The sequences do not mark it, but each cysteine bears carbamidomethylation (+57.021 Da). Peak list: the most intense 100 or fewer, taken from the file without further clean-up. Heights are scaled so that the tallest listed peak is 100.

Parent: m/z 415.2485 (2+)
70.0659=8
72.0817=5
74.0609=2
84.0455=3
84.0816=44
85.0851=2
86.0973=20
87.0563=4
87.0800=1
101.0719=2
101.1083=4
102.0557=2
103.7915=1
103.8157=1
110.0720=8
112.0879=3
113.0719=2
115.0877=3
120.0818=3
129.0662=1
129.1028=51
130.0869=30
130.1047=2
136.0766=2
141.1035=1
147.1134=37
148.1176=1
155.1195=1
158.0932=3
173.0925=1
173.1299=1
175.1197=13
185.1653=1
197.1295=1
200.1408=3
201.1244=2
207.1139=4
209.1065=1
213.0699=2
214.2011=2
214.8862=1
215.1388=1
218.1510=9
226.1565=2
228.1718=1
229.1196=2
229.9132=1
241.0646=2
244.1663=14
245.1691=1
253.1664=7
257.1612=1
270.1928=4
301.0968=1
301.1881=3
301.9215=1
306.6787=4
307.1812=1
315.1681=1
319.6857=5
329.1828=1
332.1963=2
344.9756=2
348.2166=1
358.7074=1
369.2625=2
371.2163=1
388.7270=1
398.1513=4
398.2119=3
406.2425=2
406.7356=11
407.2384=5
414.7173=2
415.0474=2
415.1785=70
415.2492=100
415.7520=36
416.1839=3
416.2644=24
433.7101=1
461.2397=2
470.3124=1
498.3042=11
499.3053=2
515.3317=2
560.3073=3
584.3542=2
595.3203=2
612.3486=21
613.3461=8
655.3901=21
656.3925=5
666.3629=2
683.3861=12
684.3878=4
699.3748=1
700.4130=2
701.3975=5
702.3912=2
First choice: LRVENAK
Confidence: 99%
Elemental formula: C35H64N12O11
Monoisotopic mass: 828.4818 Da
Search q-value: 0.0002
Protein match: Aminoacyl tRNA synthase complex-interacting multifunctional protein 1 (AIMP1, Q12904)
Residues: 48-54
Protein's organism: Homo sapiens
Observed mass: 828.482 Da
Order not shown by the fragments: none
Ion assignments:
ion	m/z
y1	147.1134
y2	218.1510
y3	332.1963
y4	461.2397
y5	560.3073
y6(2+)	358.7074
b2	270.1928
b3	369.2625
b4	498.3042
b5	612.3486
b5(2+)	306.6787
b6	683.3861
y1-H2O	129.1028
y1-NH3	130.0869
y2-H2O	200.1408
y2-NH3	201.1244
y3-NH3	315.1681
y6-NH3	699.3748
b2-NH3	253.1664
b5-NH3	595.3203
b6-NH3	666.3629
a4	470.3124
a5	584.3542
a6	655.3901
precursor-H2O(2+)	406.2425
precursor-NH3(2+)	406.7356
precursor(2+)	415.2492
internal VE	229.1196
imm. V	72.0817
imm. E-H2O	84.0455
imm. K-NH3	84.0816
imm. L/I	86.0973
imm. N	87.0563
imm. K	101.1083
imm. E	102.0557
imm. R-NH3	112.0879
imm. K-NH3 iso1	85.0851
y1-H2O iso1	130.1047
y1 iso1	148.1176
b5(2+) iso1	307.1812
precursor-NH3(2+) iso1	407.2384
precursor(2+) iso1	415.7520
b4 iso1	499.3053
b5 iso1	613.3461
a6 iso1	656.3925
b6 iso1	684.3878

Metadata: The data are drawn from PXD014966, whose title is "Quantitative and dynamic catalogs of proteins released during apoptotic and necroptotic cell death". Sample source (organism): Homo sapiens. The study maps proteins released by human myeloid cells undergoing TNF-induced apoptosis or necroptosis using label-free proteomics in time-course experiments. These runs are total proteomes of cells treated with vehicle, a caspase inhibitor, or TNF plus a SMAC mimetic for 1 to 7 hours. Sample details: time: 7 h; method: label-free. Digestion protease: trypsin. Spectra were acquired by HCD fragmentation.